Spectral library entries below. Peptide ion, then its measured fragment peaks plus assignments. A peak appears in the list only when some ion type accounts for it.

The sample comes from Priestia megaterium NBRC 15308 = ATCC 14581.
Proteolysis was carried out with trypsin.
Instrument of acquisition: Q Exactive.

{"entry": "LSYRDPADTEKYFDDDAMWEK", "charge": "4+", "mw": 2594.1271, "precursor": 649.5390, "msms": [[183.112, 15, "b2-H2O"], [201.124, 31, "b2"], [223.108, 21, "y3-NH3^2"], [258.145, 59, "y2-H2O"], [276.156, 28, "y2"], [302.098, 13, "int. DDA"], [407.203, 23, "int. SYR"], [435.197, 25, "int. YRD"], [462.234, 100, "y3"], [522.230, 83, "int. SYRD"], [593.275, 53, "y4"], [617.298, 14, "b5-H2O"], [635.314, 74, "b5"], [779.333, 29, "y6"], [894.364, 29, "y7"], [918.427, 58, "b8"], [1009.392, 30, "y8"], [1148.523, 14, "b10"], [1156.458, 36, "y9"], [1319.523, 28, "y10"], [1421.662, 13, "b12-H2O"]]}
Probability: 0.99